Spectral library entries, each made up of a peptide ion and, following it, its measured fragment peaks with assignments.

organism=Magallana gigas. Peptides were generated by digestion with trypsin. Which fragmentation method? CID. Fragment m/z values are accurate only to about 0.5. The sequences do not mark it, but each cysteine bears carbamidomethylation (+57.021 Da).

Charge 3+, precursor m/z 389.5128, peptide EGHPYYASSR
147.09 6.00
159.09 3.96 = a2
175.10 4.36
210.67 5.65
215.09 4.43
243.16 7.09
262.18 3.62 = y2
349.23 27.20 = y3
351.29 20.76
353.49 4.97
354.30 4.58
358.54 5.21
364.25 19.68
365.30 16.76
370.23 3.89
371.39 11.44
372.43 25.10
373.34 9.78
374.32 3.89
377.64 100.00
378.32 35.74
380.26 59.23
381.26 6.51
382.97 5.87
383.82 4.19
400.78 22.28 = b7-H2O++
420.25 16.15 = y4
444.35 8.22 = b8-H2O++
463.29 6.38
504.20 4.54
513.21 7.11
518.44 6.15
532.20 6.63
535.21 8.56
566.24 5.81
619.27 14.67
620.30 4.10
631.25 7.32
706.29 4.12
729.29 13.33 = b6-H2O or y6-NH3
Posterior probability: 99%

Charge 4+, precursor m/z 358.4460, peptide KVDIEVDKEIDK
130.11 3.29 = y1-NH3
175.16 5.21
206.22 1.15
214.79 17.94
228.39 1.15
236.95 1.20
246.27 9.13
247.24 2.08
270.28 1.24
279.36 5.49
282.96 7.87
284.10 1.06
293.36 22.85 = b5++
320.02 4.17
325.96 3.30
338.31 1.54
342.61 3.57
343.36 5.19 = b3
349.04 15.78
349.92 2.12
351.75 2.16
374.44 14.97 = y6++
375.35 1.10
414.99 1.40
417.67 1.22
423.95 100.00 = y7++
424.90 2.63
451.40 7.18
452.38 3.62
456.35 18.70 = b4
457.39 3.71 = b4 13C
472.45 1.71
473.36 1.44
479.43 28.05 = y8-H2O++
480.35 1.99
488.40 11.50 = y8++
522.37 1.81
523.34 1.77
585.38 4.83
586.37 1.14
Posterior probability: 90%

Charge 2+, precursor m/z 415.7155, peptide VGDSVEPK
129.04 3.29
157.09 14.70 = b2
226.22 3.44 = y2-H2O
244.22 23.72 = y2 or a3
272.20 13.04 = b3
314.90 3.83
316.52 3.28
324.10 5.79
325.16 3.81
355.30 5.41 = y3-H2O
359.26 8.07 = b4
373.32 12.73 = y3
380.44 4.22
384.69 7.56
397.43 11.80
398.40 15.64
403.74 7.40
404.48 5.69
406.85 100.00 = p-H2O++
407.90 3.46
409.41 4.74
430.32 3.20 = a5
440.28 3.80 = b5-H2O
458.23 6.76 = b5
472.34 13.72 = y4
473.30 3.29 = y4 13C
505.33 8.97
506.34 9.70
515.42 3.50
559.39 27.64 = y5
560.33 6.62 = y5 13C
569.25 5.21 = b6-H2O
587.27 15.27 = b6
588.26 5.21 = b6 13C
661.38 3.18
666.38 3.24 = b7-H2O
674.39 62.11 = y6
675.38 19.76 = y6 13C
731.41 55.96 = y7
732.39 18.85 = y7 13C
Posterior probability: 99%

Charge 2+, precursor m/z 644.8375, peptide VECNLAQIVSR
262.25 20.56 = y2
361.32 19.90 = y3
399.32 21.03
474.34 20.31 = y4
484.36 17.60
512.31 49.41
530.90 56.10 = y9++
587.63 18.74
599.29 14.84 = b5-NH3
602.36 26.37 = y5
609.92 13.49
616.24 31.10 = b5
617.46 16.58
618.58 45.21
626.16 36.87
626.81 15.72
627.42 37.65
629.68 15.80
631.52 16.98
632.51 15.60
633.51 19.70
635.08 58.54
636.10 100.00 = p-H2O++
673.40 54.20 = y6
674.40 16.83 = y6 13C
687.37 13.61 = b6
702.40 19.65
703.48 14.64
732.49 19.08
768.54 16.38
769.27 23.65
771.53 27.91
786.52 13.85 = y7
792.27 16.66
792.89 21.68
815.57 17.36
840.46 15.94
900.49 17.54 = y8
1027.43 17.93 = b9
1060.51 18.66 = y9
Posterior probability: 99%